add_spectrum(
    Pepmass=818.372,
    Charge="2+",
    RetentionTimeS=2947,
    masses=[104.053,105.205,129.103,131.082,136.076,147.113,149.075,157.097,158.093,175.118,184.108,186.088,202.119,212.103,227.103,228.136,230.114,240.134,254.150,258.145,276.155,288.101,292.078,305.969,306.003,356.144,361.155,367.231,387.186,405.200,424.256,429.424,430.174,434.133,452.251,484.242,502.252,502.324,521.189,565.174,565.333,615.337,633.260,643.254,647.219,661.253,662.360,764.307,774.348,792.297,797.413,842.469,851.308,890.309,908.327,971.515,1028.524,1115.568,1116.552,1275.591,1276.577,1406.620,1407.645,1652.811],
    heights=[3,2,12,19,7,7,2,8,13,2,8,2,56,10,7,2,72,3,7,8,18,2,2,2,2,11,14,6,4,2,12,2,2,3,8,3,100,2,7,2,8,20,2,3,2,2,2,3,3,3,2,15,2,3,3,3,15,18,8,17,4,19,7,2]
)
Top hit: (+57.02)-TAMC(+57.02)SGEGGILPEEK [70%]
Fragment assignments:
- 104.053: imm. M
- 129.103: y1-H2O
- 131.082: a1
- 147.113: y1
- 202.119: a2
- 212.103: b2-H2O
- 227.103: PE internal
- 228.136: GGI internal
- 230.114: b2
- 258.145: y2-H2O
- 276.155: y2
- 292.078: MC(+57.02) internal
- 356.144: PEE internal
- 361.155: b3
- 387.186: y3-H2O
- 405.200: y3
- 434.133: C(+57.02)SGE internal
- 484.242: y4-H2O
- 502.252: y4
- 521.189: b4
- 615.337: y5
- 647.219: b6-H2O
- 842.469: y8
- 851.308: b8
- 890.309: b9-H2O
- 908.327: b9
- 971.515: y9
- 1028.524: y10
- 1115.568: y11
- 1275.591: y12
- 1406.620: y13

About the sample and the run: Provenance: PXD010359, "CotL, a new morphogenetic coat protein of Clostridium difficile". Species sampled: Clostridioides difficile 630. Digestion of the proteins employed trypsin. The peptide ions were fragmented by HCD; the mass spectrometer was Q Exactive HF.